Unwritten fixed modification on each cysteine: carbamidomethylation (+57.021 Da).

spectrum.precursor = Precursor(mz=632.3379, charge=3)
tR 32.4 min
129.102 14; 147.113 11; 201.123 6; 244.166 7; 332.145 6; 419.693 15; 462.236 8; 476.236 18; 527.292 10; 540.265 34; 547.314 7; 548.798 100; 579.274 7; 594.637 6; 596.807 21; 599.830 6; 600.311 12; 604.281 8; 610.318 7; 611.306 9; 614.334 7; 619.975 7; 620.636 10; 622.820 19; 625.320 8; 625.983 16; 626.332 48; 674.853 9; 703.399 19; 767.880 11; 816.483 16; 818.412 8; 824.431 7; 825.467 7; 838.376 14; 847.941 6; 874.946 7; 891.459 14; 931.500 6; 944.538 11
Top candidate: ISDNRDHIQLGVGELTK (99%)
Formula: C80H135N25O28
Monoisotopic mass: 1893.9908 Da
Precursor mass error: +0.5 ppm
Matched intensity: 54%
Cleavages seen: 12 of 16
Residues the ladder does not order: N4-H7, G13-E14
Peak annotations:
147.113  y1
547.314  y5
703.399  y7
816.483  y8
944.538  y9
527.292  y14³⁺
847.941  y15²⁺
891.459  y16²⁺
201.123  b2
838.376  b7
419.693  b7²⁺
476.236  b8²⁺
540.265  b9²⁺
596.807  b10²⁺
625.320  b11²⁺
674.853  b12²⁺
767.880  b14²⁺
824.431  b15²⁺
874.946  b16²⁺
129.102  y1-H2O
626.332  prec-H2O³⁺

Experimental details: Recorded for this sample: run type: standard. Which fragmentation method? HCD. No biological sample was used; the peptides were synthesised.